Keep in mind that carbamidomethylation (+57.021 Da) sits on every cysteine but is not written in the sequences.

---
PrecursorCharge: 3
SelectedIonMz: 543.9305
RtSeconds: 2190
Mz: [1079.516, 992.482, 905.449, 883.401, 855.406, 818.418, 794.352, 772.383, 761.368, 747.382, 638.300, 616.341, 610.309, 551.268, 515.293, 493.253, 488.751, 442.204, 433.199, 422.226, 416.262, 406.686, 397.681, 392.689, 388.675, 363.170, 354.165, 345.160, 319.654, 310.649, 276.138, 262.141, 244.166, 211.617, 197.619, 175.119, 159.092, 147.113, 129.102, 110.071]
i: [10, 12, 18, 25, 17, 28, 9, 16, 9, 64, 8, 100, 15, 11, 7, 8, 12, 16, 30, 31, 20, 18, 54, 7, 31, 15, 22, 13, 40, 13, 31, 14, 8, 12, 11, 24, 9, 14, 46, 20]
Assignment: RQHESSSAMAEQLR - 99%
Mods: none; Formula: C64H108N24O24S; Theoretical neutral mass: 1628.7689 Da; Intensity explained: 76%; Bonds covered: 9 of 13; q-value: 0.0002; Measured neutral mass: 1628.770 Da
Explained peaks: 616.341 [y5]; 747.382 [y6]; 397.681 [b7-18(2+)]; 319.654 [b5(2+)]; 422.226 [b3]; 276.138 [b4(2+)]; 433.199 [b8-18(2+)]; 818.418 [y7]; 883.401 [b8]; 175.119 [y1]; 354.165 [b6-18(2+)]; 416.262 [y3]; 110.071 [immonium H]; 905.449 [y8]; 406.686 [b7(2+)]; 855.406 [a8]; 442.204 [b8(2+)]; 610.309 [a5]; 363.170 [b6(2+)]; 310.649 [b5-18(2+)]; 992.482 [y9]; 211.617 [b3(2+)]; 551.268 [b4]; 1079.516 [y10]; 794.352 [b7-18]; 638.300 [b5]

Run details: Enzymatic digestion was performed using trypsin. Recorded with HCD fragmentation (instrument: Orbitrap Exploris 480).